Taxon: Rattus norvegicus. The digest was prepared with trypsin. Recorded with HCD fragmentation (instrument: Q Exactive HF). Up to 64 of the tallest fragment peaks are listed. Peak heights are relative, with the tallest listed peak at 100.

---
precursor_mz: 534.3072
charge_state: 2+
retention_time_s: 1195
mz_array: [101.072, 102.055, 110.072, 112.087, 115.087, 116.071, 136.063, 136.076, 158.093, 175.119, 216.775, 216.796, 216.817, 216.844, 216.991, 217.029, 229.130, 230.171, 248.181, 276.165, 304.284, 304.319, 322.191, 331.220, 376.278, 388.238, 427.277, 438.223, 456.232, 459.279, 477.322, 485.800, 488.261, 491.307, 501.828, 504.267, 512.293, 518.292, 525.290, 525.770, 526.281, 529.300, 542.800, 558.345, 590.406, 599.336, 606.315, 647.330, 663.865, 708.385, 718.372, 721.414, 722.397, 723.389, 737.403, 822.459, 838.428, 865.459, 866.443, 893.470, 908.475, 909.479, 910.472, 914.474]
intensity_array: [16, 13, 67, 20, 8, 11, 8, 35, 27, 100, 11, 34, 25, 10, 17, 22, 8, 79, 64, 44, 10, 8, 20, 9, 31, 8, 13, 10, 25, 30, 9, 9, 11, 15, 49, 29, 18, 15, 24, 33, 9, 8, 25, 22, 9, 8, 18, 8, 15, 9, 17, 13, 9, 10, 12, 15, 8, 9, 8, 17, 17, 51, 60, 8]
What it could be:
#1 [TMT6plex]-TLNYTAR 95%
Chemical formula: C44[13C]4H79N12[15N]O14 | Calculated monoisotopic mass: 1066.5974 Da | Error: +2.3 ppm | Matched intensity: 25% | Bond coverage: 5 of 6 | Stretches of unproven order: L2-N3
Ions assigned: {"imm R-NH3": 112.09, "imm Y": 136.08, "y1-NH3": 158.09, "y1": 175.12, "y2-NH3": 229.13, "tag ion": 230.17, "b1": 331.22, "b3": 558.35, "b4": 721.41, "y6": 737.40, "b5": 822.46}